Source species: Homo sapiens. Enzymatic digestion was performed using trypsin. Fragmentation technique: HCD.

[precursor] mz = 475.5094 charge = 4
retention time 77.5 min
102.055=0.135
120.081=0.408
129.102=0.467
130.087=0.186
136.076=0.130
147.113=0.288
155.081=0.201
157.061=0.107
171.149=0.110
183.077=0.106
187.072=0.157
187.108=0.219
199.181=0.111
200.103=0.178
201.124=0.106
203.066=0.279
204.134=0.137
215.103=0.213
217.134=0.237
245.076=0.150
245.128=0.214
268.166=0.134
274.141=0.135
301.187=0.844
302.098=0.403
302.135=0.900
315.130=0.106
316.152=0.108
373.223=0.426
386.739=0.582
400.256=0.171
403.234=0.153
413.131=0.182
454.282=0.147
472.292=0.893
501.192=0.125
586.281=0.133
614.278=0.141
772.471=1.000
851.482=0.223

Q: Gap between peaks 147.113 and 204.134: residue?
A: The gap comes to 57.021. The residue that fits is glycine (G), residue mass 57.021.

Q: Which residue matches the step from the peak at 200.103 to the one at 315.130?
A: Subtraction gives 115.027, which matches the residue mass of aspartate (D) (115.027).

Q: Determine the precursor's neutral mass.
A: Subtract 1.00728 from the m/z and multiply the result by 4: 1898.008 Da.

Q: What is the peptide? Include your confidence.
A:
* AQDEGLLSDVVPFKVPGK, confident

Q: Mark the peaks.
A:
m/z 147.113: y1+
m/z 204.134: y2+
m/z 301.187: y3+
m/z 400.256: y4+
m/z 772.471: y7+
m/z 386.739: y7++
m/z 200.103: b2+
m/z 315.130: b3+
m/z 501.192: b5+
m/z 614.278: b6+
m/z 129.102: y1-H2O+
m/z 130.087: y1-NH3+
m/z 187.108: y2-NH3+
m/z 183.077: b2-NH3+
m/z 586.281: a6+
m/z 155.081: internal PG
m/z 187.072: internal EG
m/z 201.124: internal LS
m/z 203.066: internal SD
m/z 215.103: internal DV
m/z 217.134: internal PF-CO
m/z 245.076: internal DE
m/z 245.128: internal PF
m/z 302.098: internal DEG
m/z 302.135: internal SDV
m/z 316.152: internal LSD
m/z 373.223: internal PFK
m/z 472.292: internal VPFK
m/z 102.055: imm E
m/z 120.081: imm F

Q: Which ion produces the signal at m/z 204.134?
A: m/z 204.134 is due to y2+, that is, the last 2 residues (GK), charge 1+.

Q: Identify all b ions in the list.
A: b2, b3, b5 and b6.

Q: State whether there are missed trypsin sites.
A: The number of missed sites is 1: after K14.

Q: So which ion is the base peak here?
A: At m/z 772.471: y7+, corresponding to the last 7 residues (PFKVPGK), charge 1+.